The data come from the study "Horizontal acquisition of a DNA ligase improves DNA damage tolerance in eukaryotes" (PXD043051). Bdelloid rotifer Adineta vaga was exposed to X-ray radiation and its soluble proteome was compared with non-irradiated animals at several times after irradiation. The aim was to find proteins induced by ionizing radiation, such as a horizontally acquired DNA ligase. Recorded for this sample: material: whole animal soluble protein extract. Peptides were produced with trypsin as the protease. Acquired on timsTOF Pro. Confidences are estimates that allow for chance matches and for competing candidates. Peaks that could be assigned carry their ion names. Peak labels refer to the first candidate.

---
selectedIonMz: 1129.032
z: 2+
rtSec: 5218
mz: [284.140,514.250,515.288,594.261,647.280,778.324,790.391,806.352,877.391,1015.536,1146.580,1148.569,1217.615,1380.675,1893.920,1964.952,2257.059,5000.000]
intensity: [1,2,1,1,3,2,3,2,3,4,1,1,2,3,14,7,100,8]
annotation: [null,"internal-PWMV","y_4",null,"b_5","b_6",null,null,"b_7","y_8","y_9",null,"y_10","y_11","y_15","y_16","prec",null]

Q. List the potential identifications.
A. YEAPWMVYAMNWSIRPDK
Estimated confidence: 99%

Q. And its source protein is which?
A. DDB1- and CUL4-associated factor 7 (EDS130_LOCUS16886, A0A816G1M6, Adineta ricciae), residues 19 to 36 (shared; other genes: 2).

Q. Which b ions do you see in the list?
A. b5, b6 and b7.

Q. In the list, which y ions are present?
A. y4, y8, y9, y10, y11, y15 and y16.